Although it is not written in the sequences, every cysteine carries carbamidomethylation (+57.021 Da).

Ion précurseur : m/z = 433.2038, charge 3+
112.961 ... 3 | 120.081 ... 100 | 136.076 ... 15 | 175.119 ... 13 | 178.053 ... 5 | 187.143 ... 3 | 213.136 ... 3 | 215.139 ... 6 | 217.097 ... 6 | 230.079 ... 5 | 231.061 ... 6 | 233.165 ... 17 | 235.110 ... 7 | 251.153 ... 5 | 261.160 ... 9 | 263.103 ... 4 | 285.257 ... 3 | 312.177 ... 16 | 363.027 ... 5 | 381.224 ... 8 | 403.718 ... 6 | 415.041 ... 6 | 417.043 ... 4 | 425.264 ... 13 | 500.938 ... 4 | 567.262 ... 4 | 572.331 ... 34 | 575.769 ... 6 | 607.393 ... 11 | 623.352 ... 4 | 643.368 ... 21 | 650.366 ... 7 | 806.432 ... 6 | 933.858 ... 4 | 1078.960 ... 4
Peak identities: 120.081 Imm-F, 136.076 Imm-Y, 175.119 y1, 213.136 y3^2, 230.079 DN internal, 231.061 DD internal, 233.165 FL-28 internal, 235.110 a2, 251.153 LH internal, 261.160 FL internal, 263.103 b2, 312.177 y2, 403.718 y6^2, 425.264 y3, 567.262 y9-17^2, 572.331 y4, 575.769 y9^2, 643.368 y5, 806.432 y6
Shortlist:
  FDDNYAFLHR, almost certain
Monoisotopic mass: 1296.5887 Da | Mass error: +0.6 ppm | Matched intensity: 77% | Backbone bonds with an ion: 8 of 9 | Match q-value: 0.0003 | Protein: DNA dC->dU-editing enzyme APOBEC-3F (APOBEC3F, Q8IUX4) | Location: 173-182 | Organism: Homo sapiens | Observed mass: 1296.590 Da | Residues whose order the peaks leave open: D3-N4

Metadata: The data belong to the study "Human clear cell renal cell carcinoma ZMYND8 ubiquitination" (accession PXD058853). Sample origin: Homo sapiens. The study asks how the ubiquitin ligase adaptor SPOP modifies ZMYND8 in clear cell renal cell carcinoma and drives mTOR inhibitor resistance. For this dataset, tagged ZMYND8 was co-expressed with ubiquitin and SPOP in 293T cells and immunopurified (anti-HA or anti-Flag) to map ubiquitination sites. Conditions of this sample: strain: HEK293T; material: cell lysate immunoprecipitate; genotype: overexpression of tagged ZMYND8, ubiquitin and SPOP. Proteins were subjected to digestion with trypsin. Spectrometer: LTQ Orbitrap Elite. Fragment peaks have been charge-reduced to 1+ wherever their charge could be determined.